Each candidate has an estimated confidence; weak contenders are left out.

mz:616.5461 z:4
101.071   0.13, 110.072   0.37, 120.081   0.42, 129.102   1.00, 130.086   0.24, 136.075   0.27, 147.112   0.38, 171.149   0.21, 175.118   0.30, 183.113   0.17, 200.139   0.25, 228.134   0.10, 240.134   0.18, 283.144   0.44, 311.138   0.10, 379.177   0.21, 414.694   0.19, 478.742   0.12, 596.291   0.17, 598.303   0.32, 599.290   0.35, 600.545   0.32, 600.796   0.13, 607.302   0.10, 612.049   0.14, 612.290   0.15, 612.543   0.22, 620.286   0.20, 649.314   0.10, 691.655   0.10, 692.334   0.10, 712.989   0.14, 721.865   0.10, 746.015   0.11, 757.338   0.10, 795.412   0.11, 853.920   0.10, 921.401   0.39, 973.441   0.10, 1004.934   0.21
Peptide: KQVVSGTM(ox)YHM(ox)VIEAHGDDSVK, 60%
Observed mass: 2462.155 Da
Peak labels: 101.071: Q immonium; 110.072: H immonium; 120.081: b2-H2O²⁺; 129.102: y1-H2O; 130.086: y1-NH3; 136.075: Y immonium; 147.112: y1; 240.134: b2-NH3; 379.177: y7²⁺; 414.694: y8²⁺; 600.545: precursor-CH4SO⁴⁺; 600.796: precursor-CH4SO⁴⁺ 13C; 612.049: precursor-H2O⁴⁺; 612.290: precursor-NH3⁴⁺; 612.543: precursor-NH3⁴⁺ 13C; 620.286: y6; 757.338: y7; 853.920: b15²⁺; 1004.934: y18²⁺

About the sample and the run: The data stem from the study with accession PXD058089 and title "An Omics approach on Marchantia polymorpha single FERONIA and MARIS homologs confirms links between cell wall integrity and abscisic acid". The sample derives from Marchantia polymorpha. The protein sample was treated with trypsin for digestion. Acquisition details: instrument Q Exactive Plus, fragmentation HCD.